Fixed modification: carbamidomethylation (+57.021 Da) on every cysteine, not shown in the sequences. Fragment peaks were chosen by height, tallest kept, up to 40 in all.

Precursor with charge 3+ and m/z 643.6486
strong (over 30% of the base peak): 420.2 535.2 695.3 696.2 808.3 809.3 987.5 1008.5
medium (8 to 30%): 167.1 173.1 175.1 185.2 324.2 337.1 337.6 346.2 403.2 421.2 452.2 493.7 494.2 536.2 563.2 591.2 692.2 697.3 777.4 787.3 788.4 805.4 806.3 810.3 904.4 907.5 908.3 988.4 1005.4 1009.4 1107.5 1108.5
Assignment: QMGPGHTIVTVLCDSGTR
Probability correct: 0.99
Other candidates: none
Calculated monoisotopic mass: 1927.9244 Da | Matched intensity: 69% | Backbone bonds with an ion: 9 of 17 | Protein: cysteine synthase (Tery_4742, Q10VM5) | Position in protein: 288-305 | Species: Trichodesmium erythraeum | Precursor neutral mass: 1927.924 Da | Order taken from the database: Q1-I8, G16-T17
Peaks accounted for: 175.1: y1, 167.1: y3++, 420.2: y4, 535.2: y5, 695.3: y6, 808.3: y7, 907.5: y8, 1008.5: y9, 1107.5: y10, 591.2: b6-NH3, 692.2: b7-NH3, 805.4: b8-NH3, 904.4: b9-NH3, 452.2: b9-H2O++, 1005.4: b10-NH3, 421.2: y4 iso1, 536.2: y5 iso1, 696.2: y6 iso1, 809.3: y7 iso1, 908.3: y8 iso1, 1009.4: y9 iso1

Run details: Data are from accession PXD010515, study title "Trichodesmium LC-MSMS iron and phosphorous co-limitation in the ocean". Species of origin: Trichodesmium erythraeum IMS101. The sample: strain: IMS101. The protein sample was treated with trypsin for digestion. Instrument used: Orbitrap Fusion. The fragment scans are low resolution (about ±0.5 m/z).